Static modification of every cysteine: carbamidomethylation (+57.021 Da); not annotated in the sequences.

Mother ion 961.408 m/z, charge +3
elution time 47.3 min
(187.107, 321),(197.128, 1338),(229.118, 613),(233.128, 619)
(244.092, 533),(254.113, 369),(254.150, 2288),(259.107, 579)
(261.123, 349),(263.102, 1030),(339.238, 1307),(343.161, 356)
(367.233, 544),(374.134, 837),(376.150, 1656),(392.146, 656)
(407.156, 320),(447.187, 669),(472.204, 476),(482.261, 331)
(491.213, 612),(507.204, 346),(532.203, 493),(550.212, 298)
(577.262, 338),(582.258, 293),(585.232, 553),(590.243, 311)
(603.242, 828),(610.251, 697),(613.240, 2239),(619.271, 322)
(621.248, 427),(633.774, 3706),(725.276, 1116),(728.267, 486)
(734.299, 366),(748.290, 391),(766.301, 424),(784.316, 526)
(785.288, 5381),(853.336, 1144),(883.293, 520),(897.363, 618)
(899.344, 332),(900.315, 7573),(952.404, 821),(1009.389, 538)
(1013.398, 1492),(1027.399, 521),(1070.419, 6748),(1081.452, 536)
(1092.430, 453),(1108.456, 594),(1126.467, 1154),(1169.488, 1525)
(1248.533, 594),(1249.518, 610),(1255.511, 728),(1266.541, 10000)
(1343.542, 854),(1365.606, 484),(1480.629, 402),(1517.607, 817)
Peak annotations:
613.240: y4
728.267: y5
785.288: y6
900.315: y7
1013.398: y8
507.204: y8^2+
1070.419: y9
1169.488: y10
1266.541: y11
633.774: y11^2+
1365.606: y12
1480.629: y13
550.212: b5
621.248: b6
784.316: b7
899.344: b8
1027.399: b9
1126.467: b10
1255.511: b11
1517.607: b13
883.293: y7-NH3
1248.533: y11-H2O
1249.518: y11-NH3
254.113: b3-H2O
532.203: b5-H2O
603.242: b6-H2O
766.301: b7-H2O
1009.389: b9-H2O
1108.456: b10-H2O
197.128: internal VP
229.118: internal VE
233.128: internal PY-CO
244.092: internal DQ
254.150: internal PVG
261.123: internal PY
263.102: internal FD
343.161: internal DQV
367.233: internal PVGI
374.134: internal EFD-H2O
376.150: internal PYD
392.146: internal EFD
407.156: internal YDQ
447.187: internal PYDA
472.204: internal DQVE
482.261: internal PVGIN(+0.98)
491.213: internal VEFD
610.251: internal PYDAY
725.276: internal PYDAYD
Top candidate: SSPYDAYDQVEFDVPVGIN(+0.98)GDCYDR (near certain)
Calculated mass: 2881.2025 Da
Source protein: NADH-ubiquinone oxidoreductase 49 kDa subunit-like protein (CTHT_0057080, G0SCG0)
Measured neutral mass: 2881.202 Da
Order taken from the database: S1-D5, C22-R25

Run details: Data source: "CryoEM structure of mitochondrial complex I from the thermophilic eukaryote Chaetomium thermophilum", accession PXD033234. Taxonomy: Thermochaetoides thermophila. Recorded for this sample: material: purified mitochondrial complex I. Peptides were produced with trypsin as the protease. Mass spectrometer Orbitrap Fusion Lumos, fragmentation HCD.